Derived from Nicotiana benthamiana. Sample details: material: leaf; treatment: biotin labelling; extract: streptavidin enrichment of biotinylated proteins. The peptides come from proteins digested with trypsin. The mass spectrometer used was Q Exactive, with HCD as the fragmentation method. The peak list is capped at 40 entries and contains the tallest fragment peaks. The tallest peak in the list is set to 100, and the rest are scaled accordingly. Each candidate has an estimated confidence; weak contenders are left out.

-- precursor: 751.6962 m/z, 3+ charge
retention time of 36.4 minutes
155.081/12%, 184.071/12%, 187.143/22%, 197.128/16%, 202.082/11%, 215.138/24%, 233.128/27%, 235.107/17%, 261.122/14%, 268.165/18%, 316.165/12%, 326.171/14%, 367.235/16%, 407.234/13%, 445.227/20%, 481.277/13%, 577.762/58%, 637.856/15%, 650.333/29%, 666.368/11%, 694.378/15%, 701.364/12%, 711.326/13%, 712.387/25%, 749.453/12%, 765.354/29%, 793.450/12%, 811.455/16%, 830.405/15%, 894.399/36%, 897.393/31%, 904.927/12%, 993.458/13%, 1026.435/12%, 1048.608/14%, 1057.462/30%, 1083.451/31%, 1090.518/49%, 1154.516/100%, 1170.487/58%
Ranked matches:
1) LTETPGLVNSSPYEDGWM(+15.99)IK (near certain, 99%)
Modified residues: oxidation on M18
Calculated monoisotopic mass: 2252.0671 Da
Mass error: -0.1 ppm
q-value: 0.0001
Order not fixed by the main ion series: L1-T2, E3-T4, P5-L7, N9-S11, G16-W17, M18-K20
Ions assigned:
- y3, 407.234
- y5, 650.333
- y6, 765.354
- y7, 894.399
- y8, 1057.462
- y9, 1154.516
- y9++, 577.762
- y16++, 904.927
- b2, 215.138
- b4, 445.227
- b7, 712.387
- b8, 811.455
- y6-CH4SO, 701.364
- y7-CH4SO, 830.405
- y8-CH4SO, 993.458
- y9-CH4SO, 1090.518
- b2-H2O, 197.128
- b3-H2O, 326.171
- b7-H2O, 694.378
- b8-H2O, 793.450
- a2, 187.143
- PG internal, 155.081
- NS-H2O internal, 184.071
- NS internal, 202.082
- PY-CO internal, 233.128
- PY internal, 261.122
- PGL internal, 268.165
- PGLV internal, 367.235
- PGLVN internal, 481.277
Probable second peptide in the scan: FSVSGEGEGDATYGK (2+), giving b2 235.107, y7 711.326, y9 897.393, y10 1026.435, y11 1083.451, y12 1170.487